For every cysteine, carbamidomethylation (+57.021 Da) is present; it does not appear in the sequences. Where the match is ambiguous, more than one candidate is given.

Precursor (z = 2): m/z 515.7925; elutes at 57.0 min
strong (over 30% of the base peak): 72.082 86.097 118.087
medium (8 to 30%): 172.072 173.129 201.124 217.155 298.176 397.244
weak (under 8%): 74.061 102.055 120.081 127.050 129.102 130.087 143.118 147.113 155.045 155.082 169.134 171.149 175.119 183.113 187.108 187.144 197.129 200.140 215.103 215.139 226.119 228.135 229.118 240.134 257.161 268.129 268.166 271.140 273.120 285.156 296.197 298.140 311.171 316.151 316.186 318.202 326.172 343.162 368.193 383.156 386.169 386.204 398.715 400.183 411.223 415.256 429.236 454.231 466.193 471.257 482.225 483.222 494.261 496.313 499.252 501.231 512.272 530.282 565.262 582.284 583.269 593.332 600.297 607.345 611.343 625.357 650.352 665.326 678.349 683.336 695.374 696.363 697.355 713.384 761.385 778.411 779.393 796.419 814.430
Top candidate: GNIDVTLTVV
Probability correct: 99%
Molecular formula: C45H79N11O16; Monoisotopic mass: 1029.5706 Da; Share of listed intensity explained: 78%; Bond coverage: 8 of 9; Measured neutral mass: 1029.570 Da; Stretches of unproven order: G1-N2
Ion assignments:
ion	m/z
Imm-V	72.082
Imm-T	74.061
Imm-L/I	86.097
y1	118.087
b2-NH3	155.045
b2	172.072
VT-CO internal	173.129
VT-H2O internal	183.113
DV-CO internal	187.108
TL-CO internal	187.144
TL-H2O internal	197.129
NI-CO internal	200.140
VT internal	201.124
DV internal	215.103
TL internal	215.139
y2	217.155
NI internal	228.135
ID internal	229.118
a3	257.161
b3-NH3	268.129
b3	285.156
DVT-H2O internal	298.140
TLT-H2O internal	298.176
DVT internal	316.151
TLT internal	316.186
y3	318.202
NID internal	343.162
b4-NH3	383.156
b4	400.183
VTLT internal	415.256
IDVT internal	429.236
a5	471.257
b5-NH3	482.225
b5	499.252
b6-H2O	582.284
b6-NH3	583.269
b6	600.297
b7-H2O	695.374
b7-NH3	696.363
b7	713.384
b8-H2O	796.419
b8	814.430

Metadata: The biological material was derived from Cupriavidus necator H16. Recorded for this sample: strain: H16 (DSM 428); genome: GCA_000009285.2; material: whole cells; setting: chemostat steady state; medium: minimal medium, ammonium limitation (fructose carbon source); dilution rate: 0.20 per hour. Digestion was done with trypsin. Instrument: Q Exactive HF, HCD.